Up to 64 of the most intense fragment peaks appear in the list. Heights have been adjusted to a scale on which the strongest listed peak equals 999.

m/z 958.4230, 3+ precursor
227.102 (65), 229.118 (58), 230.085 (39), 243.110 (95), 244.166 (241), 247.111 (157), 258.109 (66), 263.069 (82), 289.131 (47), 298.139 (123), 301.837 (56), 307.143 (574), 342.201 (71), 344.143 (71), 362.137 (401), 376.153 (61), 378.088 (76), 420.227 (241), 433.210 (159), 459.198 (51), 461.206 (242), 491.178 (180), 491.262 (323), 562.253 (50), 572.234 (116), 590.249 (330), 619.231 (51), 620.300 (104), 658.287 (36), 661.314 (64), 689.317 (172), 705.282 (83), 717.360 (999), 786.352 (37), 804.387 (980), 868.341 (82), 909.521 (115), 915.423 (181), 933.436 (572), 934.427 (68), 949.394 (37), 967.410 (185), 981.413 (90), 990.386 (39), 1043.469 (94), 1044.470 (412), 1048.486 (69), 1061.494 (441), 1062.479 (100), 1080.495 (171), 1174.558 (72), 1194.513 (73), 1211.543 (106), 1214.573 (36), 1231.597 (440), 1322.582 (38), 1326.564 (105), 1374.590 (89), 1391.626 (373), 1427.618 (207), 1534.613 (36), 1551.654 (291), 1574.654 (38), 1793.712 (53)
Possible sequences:
1. VM(ox)DVEVDYLNQC(cam)C(cam)GLQESPEALC(cam)K - 99%
Mods: oxidation on M2, carbamidomethylation on C12, carbamidomethylation on C13 and carbamidomethylation on C23 | Calculated mass: 2872.2388 Da | Precursor mass error: +2.9 ppm | Explained intensity: 84% | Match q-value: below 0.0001 | Source protein: phenylalanine--tRNA ligase (SMACR_05125, A0A8S8ZUV8) | Taxon: Sordaria macrospora | Precursor neutral mass: 2872.247 Da
Labelled peaks:
227.102 65 internal-PE
229.118 58 internal-VE
230.085 39 ?
243.110 95 internal-NQ
244.166 241 ?
247.111 157 b2
258.109 66 internal-QE
263.069 82 internal-M(ox)D
289.131 47 y2-H2O
298.139 123 b3-CH4SO
301.837 56 ?
307.143 574 y2
342.201 71 ?
344.143 71 internal-DVE
362.137 401 b3
376.153 61 ?
378.088 76 internal-C(cam)C(cam)G
420.227 241 y3
433.210 159 a4
459.198 51 internal-C(cam)GLQ
461.206 242 b4
491.178 180 internal-M(ox)DVE
491.262 323 y4
562.253 50 a5
572.234 116 b5-H2O
590.249 330 b5
619.231 51 ?
620.300 104 y5
658.287 36 ?
661.314 64 ?
689.317 172 b6
705.282 83 ?
717.360 999 y6
786.352 37 ?
804.387 980 y7
868.341 82 ?
909.521 115 ?
915.423 181 y8-H2O
933.436 572 y8
934.427 68 ?
949.394 37 b8-H2O
967.410 185 b8
981.413 90 ?
990.386 39 ?
1043.469 94 y9-H2O
1044.470 412 y9-NH3
1048.486 69 ?
1061.494 441 y9
1062.479 100 b9-H2O
1080.495 171 b9
1174.558 72 y10
1194.513 73 ?
1211.543 106 ?
1214.573 36 y11-NH3
1231.597 440 y11
1322.582 38 b11
1326.564 105 ?
1374.590 89 y12-NH3
1391.626 373 y12
1427.618 207 ?
1534.613 36 y13-NH3
1551.654 291 y13
1574.654 38 ?
1793.712 53 ?

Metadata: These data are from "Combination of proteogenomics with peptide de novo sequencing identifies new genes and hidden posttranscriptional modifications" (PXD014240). The sample comes from Sordaria macrospora. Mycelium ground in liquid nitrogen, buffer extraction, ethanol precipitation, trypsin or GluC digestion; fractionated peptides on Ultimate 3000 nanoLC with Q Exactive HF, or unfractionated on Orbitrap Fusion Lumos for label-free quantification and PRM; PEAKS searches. Sample conditions: strain: R19027 (wild type); genotype: wild type; genome: PRJNA391581; material: mycelium; time: 7 days; medium: BMM liquid medium; method: trypsin digestion, pH 8. Proteolysis: trypsin.